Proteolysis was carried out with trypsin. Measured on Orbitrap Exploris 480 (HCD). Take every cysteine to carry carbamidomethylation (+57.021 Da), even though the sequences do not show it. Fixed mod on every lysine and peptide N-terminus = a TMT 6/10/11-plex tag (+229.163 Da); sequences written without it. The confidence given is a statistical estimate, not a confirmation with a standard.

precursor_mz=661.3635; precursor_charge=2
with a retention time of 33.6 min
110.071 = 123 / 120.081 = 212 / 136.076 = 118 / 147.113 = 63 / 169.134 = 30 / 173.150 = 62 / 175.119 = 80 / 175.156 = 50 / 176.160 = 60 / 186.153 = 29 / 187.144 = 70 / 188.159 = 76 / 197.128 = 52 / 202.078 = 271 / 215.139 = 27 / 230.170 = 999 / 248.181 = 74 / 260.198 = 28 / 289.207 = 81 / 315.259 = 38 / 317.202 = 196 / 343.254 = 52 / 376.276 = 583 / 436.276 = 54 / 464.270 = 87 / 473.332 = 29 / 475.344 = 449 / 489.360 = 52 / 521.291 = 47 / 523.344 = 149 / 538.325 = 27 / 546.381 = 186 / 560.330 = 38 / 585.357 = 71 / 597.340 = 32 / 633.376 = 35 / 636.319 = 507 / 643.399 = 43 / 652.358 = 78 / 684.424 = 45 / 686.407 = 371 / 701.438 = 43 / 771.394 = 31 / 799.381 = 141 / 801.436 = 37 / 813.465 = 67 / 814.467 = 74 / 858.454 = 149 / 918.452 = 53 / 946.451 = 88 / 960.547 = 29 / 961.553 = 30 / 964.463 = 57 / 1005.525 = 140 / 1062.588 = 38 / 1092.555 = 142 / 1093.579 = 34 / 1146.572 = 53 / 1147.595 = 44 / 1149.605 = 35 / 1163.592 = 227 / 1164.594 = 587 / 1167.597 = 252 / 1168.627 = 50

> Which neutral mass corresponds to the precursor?
A neutral mass of 1320.712 Da follows from (m/z − 1.00728) × 2.

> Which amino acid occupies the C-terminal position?
Lysine, K.

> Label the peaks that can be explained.
m/z 376.28: y1
m/z 523.34: y2
m/z 686.41: y3
m/z 801.44: y4
m/z 858.45: y5
m/z 1005.53: y6
m/z 317.20: b1
m/z 464.27: b2
m/z 521.29: b3
m/z 636.32: b4
m/z 799.38: b5
m/z 946.45: b6
m/z 289.21: a1
m/z 436.28: a2
m/z 918.45: a6
m/z 652.36: precursor-H2O^2
m/z 120.08: imm(F)
m/z 136.08: imm(Y)
m/z 230.17: tag ion

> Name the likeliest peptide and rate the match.
SFGDYFK [almost certain]

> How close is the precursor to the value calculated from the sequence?
Calc. m/z 661.3633, error +0.4 ppm.

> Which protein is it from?
Alanine--tRNA ligase (alaS, A0AAD0Z382, Chryseobacterium indologenes), residues 96 to 102; the same sequence is also encoded elsewhere (other genes: 1).

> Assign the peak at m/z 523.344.
m/z 523.344: y2, the last 2 residues (FK), charge 1+.